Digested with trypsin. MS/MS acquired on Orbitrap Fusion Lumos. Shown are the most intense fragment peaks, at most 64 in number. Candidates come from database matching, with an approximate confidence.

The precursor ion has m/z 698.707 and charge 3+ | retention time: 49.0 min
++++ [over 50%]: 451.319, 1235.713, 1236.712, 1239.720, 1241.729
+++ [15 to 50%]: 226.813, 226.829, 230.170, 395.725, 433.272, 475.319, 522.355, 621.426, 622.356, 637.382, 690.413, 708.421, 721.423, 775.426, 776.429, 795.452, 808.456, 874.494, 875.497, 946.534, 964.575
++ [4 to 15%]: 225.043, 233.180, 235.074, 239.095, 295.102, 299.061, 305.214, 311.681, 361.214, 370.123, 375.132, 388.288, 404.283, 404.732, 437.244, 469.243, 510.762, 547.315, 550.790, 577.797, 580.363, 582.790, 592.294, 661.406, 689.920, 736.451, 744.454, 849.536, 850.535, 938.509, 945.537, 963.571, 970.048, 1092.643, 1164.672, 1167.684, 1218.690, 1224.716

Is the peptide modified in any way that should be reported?
Yes. To be listed: a TMTpro tag on the N-terminus, oxidation on M3, oxidation on M6 and a TMTpro tag on K15.

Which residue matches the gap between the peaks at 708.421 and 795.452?
The residue mass of serine (S) is 87.032, which matches the gap of 87.031.

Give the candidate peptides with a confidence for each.
1) [+304.2071]-VAM[+15.9949]VSM[+15.9949]TGSVSAGEK[+304.2071] (99%)

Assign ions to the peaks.
- whole tag, 305.21
- b1, 404.28
- y1, 451.32
- b2, 475.32
- y2, 580.36
- b3, 622.36
- y3, 637.38
- y4-H2O, 690.41
- y4, 708.42
- b4, 721.42
- b5-CH4SO, 744.45
- y5, 795.45
- b5, 808.46
Probable second peptide in the scan: [+304.2071]-QNLDVAK[+304.2071]/2 at m/z 698.43, with y2 522.36, b2 547.32, y3 621.43, y4 736.45, b4 775.43, y5 849.54, b5 874.49, b6 945.54